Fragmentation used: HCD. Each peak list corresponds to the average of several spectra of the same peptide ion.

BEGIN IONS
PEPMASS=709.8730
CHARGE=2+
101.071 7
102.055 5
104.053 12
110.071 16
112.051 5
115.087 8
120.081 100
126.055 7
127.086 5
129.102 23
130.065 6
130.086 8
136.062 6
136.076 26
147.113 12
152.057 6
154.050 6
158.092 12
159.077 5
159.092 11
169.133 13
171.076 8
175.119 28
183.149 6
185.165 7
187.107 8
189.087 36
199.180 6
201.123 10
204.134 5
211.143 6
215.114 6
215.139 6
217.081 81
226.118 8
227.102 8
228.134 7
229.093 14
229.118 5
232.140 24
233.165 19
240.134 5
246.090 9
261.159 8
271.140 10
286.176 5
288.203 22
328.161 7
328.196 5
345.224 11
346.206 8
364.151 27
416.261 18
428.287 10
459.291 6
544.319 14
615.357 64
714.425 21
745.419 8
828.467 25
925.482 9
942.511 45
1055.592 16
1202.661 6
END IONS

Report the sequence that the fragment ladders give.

The neutral mass calculated from the precursor m/z 709.8730 and charge 2+ is 1417.731 Da.

y ladder, read from the C-terminal end, beginning with water plus a proton (19.018):
y1 175.119: +156.101 = R
y2 232.140: +57.021 = G
y3 345.224: +113.084 = L/I
y4 416.261: +71.037 = A
y5 544.319: +128.058 = Q
y6 615.357: +71.038 = A
y7 714.425: +99.068 = V
y8 828.467: +114.042 = N
y9 942.511: +114.044 = N
y10 1055.592: +113.081 = L/I
y11 1202.661: +147.069 = F
Step from the final y ion to the whole peptide (MH+): 216.08 = possibly C + L/I, or D + T, or E + S (order not shown)

For the b series, read from the N-terminus and start from a proton (1.007):
b2 217.081: +216.074 = possibly C + L/I, or D + T, or E + S (order not shown)
b3 364.151: +147.070 = F

Putting the steps together: <gap 216.074>FLNNVAQALGR. This is not a full sequence. Each L may be isoleucine.

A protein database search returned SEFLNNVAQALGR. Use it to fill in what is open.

216.074: SE, 216.075 by calculation
Peptide mass: 1417.731 Da (calculated).

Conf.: 99%
Assignments:
| m/z | ion |
|---|---|
| 101.071 | imm Q |
| 102.055 | imm E |
| 120.081 | imm F |
| 158.092 | y(1)-NH3 |
| 175.119 | y(1) |
| 189.087 | a(2) |
| 215.114 | y(2)-NH3 |
| 217.081 | b(2) |
| 228.134 | int(LN) |
| 229.093 | int(NN) |
| 232.140 | y(2) |
| 233.165 | int(FL-CO) |
| 261.159 | int(FL) |
| 271.140 | int(AQA) |
| 328.161 | int(NNV) |
| 328.196 | y(3)-NH3 |
| 345.224 | y(3) |
| 364.151 | b(3) |
| 416.261 | y(4) |
| 544.319 | y(5) |
| 615.357 | y(6) |
| 714.425 | y(7) |
| 828.467 | y(8) |
| 925.482 | y(9)-NH3 |
| 942.511 | y(9) |
| 1055.592 | y(10) |
| 1202.661 | y(11) |